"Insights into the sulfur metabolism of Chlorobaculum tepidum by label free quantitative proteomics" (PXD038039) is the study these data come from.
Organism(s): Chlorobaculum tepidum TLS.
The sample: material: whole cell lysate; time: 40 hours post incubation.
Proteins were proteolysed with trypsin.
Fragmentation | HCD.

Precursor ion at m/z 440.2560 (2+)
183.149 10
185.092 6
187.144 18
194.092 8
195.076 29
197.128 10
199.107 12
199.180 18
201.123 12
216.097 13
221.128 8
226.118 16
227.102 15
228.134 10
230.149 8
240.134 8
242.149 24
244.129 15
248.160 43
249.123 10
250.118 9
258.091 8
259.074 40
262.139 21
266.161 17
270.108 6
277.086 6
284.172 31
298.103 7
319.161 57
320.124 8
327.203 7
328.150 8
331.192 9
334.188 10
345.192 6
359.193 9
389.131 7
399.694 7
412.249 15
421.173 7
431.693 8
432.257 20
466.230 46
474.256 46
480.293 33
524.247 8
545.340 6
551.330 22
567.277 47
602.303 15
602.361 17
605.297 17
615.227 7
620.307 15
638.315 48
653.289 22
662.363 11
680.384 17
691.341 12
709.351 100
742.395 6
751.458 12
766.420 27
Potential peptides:
* LSQAPVHK: 80%
Matched peaks: 284.172 = y2; 480.293 = y4; 551.330 = y5; 766.420 = y7; 201.123 = b2; 266.161 = y2-H2O; 662.363 = y6-NH3